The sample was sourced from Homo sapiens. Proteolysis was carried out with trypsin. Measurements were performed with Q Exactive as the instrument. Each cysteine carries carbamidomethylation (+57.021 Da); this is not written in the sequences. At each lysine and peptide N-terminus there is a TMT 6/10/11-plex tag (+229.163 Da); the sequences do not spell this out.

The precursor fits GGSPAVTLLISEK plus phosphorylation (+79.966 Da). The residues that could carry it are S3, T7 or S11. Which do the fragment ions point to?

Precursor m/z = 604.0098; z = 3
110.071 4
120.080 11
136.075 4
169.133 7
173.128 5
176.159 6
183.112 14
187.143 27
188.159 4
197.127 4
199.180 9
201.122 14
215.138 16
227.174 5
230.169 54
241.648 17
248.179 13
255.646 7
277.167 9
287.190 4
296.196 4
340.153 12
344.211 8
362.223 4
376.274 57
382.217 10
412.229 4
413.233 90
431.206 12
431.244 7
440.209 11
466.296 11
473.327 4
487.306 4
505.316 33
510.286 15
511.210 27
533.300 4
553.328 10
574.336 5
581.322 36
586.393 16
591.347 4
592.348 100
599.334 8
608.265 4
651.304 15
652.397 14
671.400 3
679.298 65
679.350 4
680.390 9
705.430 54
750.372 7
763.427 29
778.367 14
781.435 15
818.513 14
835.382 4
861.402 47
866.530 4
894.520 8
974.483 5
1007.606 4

The fragment evidence, b3 at 511.210, b5 at 679.298 and b6 at 778.367, agrees with S3 but not with T7. Agreement with y3 at 592.348, b5 at 679.298 and y4 at 705.430 is found for S3 but not for S11. Result: site S3, GGS(+79.97)PAVTLLISEK.

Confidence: 99%
What each peak is: 173.128 int(VT-CO), 183.112 int(VT-H2O), 187.143 int(TL-CO), 197.127 int(TL-H2O), 199.180 int(LL-CO), 201.122 int(VT), 215.138 int(TL), 227.174 int(LL), 230.169 cleaved tag, 287.190 b1, 344.211 b2, 376.274 y1, 413.233 b3-H3PO4, 487.306 y2-H2O, 505.316 y2, 510.286 b4-H3PO4, 511.210 b3, 574.336 y3-H2O, 581.322 b5-H3PO4, 592.348 y3, 608.265 b4, 651.304 a5, 679.298 b5, 680.390 b6-H3PO4, 705.430 y4, 750.372 a6, 778.367 b6, 781.435 b7-H3PO4, 818.513 y5, 861.402 b7-H2O, 894.520 b8-H3PO4, 974.483 b8-H2O, 1007.606 b9-H3PO4